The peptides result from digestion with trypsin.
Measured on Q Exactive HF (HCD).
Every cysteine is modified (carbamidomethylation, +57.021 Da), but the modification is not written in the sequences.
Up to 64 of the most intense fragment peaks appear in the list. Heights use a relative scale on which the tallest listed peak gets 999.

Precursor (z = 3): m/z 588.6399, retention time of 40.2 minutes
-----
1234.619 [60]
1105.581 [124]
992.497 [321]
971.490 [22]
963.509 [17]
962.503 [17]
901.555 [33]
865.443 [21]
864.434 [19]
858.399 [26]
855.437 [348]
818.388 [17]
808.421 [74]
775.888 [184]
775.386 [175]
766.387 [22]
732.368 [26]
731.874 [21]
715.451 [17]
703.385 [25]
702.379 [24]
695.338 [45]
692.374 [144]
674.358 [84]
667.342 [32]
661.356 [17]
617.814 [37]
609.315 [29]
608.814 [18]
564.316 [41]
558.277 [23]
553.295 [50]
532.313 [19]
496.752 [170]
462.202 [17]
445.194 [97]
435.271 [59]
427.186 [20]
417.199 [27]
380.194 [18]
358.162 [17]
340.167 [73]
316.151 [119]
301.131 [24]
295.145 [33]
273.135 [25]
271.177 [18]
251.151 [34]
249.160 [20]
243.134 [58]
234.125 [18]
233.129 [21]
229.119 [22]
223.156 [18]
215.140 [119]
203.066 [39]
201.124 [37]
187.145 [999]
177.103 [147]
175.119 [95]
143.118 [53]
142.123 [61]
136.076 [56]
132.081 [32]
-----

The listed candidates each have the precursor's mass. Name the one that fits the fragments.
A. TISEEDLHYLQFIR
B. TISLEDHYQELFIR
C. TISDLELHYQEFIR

Best fit: C

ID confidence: near certain, 99%
Ions assigned: 136.076 = imm Y, 175.119 = y1, 187.145 = a2, 201.124 = internal IS, 203.066 = internal SD, 215.140 = b2, 223.156 = internal LH-CO, 229.119 = internal DL, 243.134 = internal LE, 251.151 = internal LH, 271.177 = y2-NH3, 273.135 = internal HY-CO, 301.131 = internal HY, 316.151 = internal ISD, 358.162 = internal DLE, 380.194 = internal ELH, 417.199 = b4, 435.271 = y3, 445.194 = internal SDLE, 496.752 = y7++, 553.295 = y8++, 564.316 = y4, 608.814 = y9-H2O++, 617.814 = y9++, 674.358 = y10++, 692.374 = y5, 731.874 = y11++, 766.387 = y12-H2O++, 775.386 = y12++, 775.888 = y12++ M+1, 855.437 = y6, 992.497 = y7, 1105.581 = y8, 1234.619 = y9